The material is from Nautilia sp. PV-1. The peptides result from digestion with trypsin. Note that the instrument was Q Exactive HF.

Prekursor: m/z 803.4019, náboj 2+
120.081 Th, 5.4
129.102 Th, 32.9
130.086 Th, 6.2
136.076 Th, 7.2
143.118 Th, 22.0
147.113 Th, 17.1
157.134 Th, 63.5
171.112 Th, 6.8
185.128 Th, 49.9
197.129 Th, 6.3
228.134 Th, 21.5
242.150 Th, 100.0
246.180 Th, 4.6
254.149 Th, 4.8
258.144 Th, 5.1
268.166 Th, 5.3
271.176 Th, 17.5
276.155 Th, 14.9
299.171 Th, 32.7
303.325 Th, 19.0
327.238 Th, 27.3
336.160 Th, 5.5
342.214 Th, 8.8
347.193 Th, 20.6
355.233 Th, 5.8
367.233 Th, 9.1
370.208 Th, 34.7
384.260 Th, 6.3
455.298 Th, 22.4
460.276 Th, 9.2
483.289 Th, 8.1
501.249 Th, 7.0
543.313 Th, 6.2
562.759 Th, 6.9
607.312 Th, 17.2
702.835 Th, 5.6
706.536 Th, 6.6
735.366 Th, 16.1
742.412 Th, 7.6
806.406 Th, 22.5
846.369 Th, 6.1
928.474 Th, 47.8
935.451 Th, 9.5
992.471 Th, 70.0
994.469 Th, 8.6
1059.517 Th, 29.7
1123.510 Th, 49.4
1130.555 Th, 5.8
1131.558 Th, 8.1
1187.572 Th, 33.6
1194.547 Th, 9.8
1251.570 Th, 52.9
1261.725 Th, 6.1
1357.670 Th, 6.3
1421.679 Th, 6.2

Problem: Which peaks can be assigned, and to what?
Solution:
y1-H2O: 129.102
y1-NH3: 130.086
int IG-CO: 143.118
y1: 147.113
a2: 157.134
int IG: 171.112
b2: 185.128
int GLG: 228.134
b3: 242.150
y2-H2O: 258.144
y2: 276.155
int GLGA: 299.171
a4: 327.238
y3: 347.193
b4: 355.233
a6: 455.298
y4: 460.276
b6: 483.289
y5-CH4SO: 543.313
y5: 607.312
y14-NH3^2: 702.835
y6: 735.366
y7-CH4SO: 742.412
y7: 806.406
y9-CH4SO: 928.474
y8: 935.451
y9: 992.471
y10-CH4SO: 1059.517
y10: 1123.510
y11-CH4SO: 1130.555
y11-CH4SO iso1: 1131.558
y12-CH4SO: 1187.572
y11: 1194.547
y12: 1251.570
y14-CH4SO: 1357.670
y14: 1421.679

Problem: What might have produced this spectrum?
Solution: AIGLGAMGEAQM(ox)LAEK (99%)

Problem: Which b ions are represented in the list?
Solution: b2, b3, b4 and b6.